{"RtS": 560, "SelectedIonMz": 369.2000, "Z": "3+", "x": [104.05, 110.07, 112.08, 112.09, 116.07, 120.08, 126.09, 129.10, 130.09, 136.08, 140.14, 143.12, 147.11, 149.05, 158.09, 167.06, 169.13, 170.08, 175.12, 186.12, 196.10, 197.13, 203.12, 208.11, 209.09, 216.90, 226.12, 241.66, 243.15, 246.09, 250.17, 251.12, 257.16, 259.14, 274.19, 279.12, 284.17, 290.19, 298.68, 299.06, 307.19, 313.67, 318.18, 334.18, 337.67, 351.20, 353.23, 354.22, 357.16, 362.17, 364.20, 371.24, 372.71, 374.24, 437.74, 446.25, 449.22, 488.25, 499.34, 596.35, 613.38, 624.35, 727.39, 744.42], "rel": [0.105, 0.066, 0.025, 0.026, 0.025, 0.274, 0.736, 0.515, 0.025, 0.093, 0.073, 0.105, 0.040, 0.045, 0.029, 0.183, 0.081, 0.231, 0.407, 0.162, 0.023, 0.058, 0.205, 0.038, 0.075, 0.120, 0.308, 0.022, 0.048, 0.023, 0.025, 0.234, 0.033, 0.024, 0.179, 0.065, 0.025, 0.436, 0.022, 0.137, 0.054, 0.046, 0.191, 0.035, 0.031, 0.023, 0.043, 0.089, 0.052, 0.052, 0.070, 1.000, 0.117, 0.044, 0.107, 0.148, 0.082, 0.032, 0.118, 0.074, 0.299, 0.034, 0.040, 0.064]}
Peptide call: K[Malonyl]FMNKPVR
Est. probability: 0.99
Chemical formula: C49H80N14O13S | Calculated monoisotopic mass: 1104.5750 Da | Bond coverage: 7 of 7 | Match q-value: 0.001
Peak identities:
y3: 371.24
y1: 175.12
y5: 613.38
Imm-F: 120.08
FM-28 internal: 251.12
y2: 274.19
y3^2: 186.12
y7^2: 446.25
y4: 499.34
y6^2: 372.71
y7-17^2: 437.74
Imm-M: 104.05
y3-17: 354.22
PV-28 internal: 169.13
y5-17: 596.35
y6-17^2: 364.20
FM internal: 279.12
y6: 744.42
PV internal: 197.13
y5^2: 307.19
b2: 362.17
NK internal: 243.15
y3-18: 353.23
y6-17: 727.39
a2: 334.18
y2-17: 257.16
y1-17: 158.09
Imm-R-17: 112.09
y4^2: 250.17
MN internal: 246.09
y4-17^2: 241.66
y5-17^2: 298.68

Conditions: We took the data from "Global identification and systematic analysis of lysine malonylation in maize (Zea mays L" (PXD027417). This one is from Zea mays. Experimental condition: strain: Qingnong-11; material: young leaves; time: four-leaf stage; setting: greenhouse, 25 °C; extract: anti-malonyllysine antibody enrichment of tryptic peptides. Cleavage enzyme: trypsin. Instrument and fragmentation method: Q Exactive Plus, HCD.